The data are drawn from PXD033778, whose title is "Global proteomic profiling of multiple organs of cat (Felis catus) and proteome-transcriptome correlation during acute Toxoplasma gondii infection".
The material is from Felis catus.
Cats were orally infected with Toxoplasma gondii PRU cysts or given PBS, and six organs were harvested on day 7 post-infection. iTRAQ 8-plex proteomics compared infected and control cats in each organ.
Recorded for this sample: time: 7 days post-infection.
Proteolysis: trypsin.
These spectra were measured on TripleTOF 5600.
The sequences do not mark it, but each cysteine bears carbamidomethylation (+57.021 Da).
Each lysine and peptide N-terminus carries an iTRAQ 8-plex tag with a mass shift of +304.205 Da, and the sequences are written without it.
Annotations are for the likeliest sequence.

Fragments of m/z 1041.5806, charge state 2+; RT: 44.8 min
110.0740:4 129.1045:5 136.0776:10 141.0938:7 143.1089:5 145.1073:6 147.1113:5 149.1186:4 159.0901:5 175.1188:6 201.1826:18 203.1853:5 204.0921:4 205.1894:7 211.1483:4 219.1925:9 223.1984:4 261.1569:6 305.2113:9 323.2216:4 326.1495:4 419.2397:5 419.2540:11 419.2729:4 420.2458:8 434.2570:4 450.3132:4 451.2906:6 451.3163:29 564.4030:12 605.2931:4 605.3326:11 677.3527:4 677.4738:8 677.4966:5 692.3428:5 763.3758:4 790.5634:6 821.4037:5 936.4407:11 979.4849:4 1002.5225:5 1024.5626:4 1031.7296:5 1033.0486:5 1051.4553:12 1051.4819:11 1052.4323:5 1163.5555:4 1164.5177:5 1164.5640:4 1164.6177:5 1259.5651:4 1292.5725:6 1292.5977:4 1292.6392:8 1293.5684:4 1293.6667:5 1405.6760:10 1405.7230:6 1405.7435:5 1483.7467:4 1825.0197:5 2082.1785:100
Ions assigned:
- y(1) +K, 451.3163
- y(2) +I, 564.4030
- y(3) +L, 677.4966
- y(4) +L, 790.5634
- y(6) +LQ, 1031.7296
- b(1) +N, 419.2540
- b(2) +W, 605.3326
- b(4) +SE, 821.4037
- b(5) +D, 936.4407
- b(6) +D, 1051.4553
- b(7) +L, 1164.5640
- b(8) +Q, 1292.5977
- b(9) +L, 1405.6760
- W immonium, 159.0901
- tag ion, 305.2113
Putative peptide: NWSEDDLQLLIK, probability 0.99
Mods: only the fixed ones; Chemical formula: C80[13C]14H152N22[15N]2O28; Calculated monoisotopic mass: 2081.1618 Da; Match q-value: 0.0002; Protein match: DnaJ homolog subfamily C member 2 (DNAJC2, A0ABI7XUT0); Residues: 455-466; Organism: Felis catus; Order taken from the database: S3-E4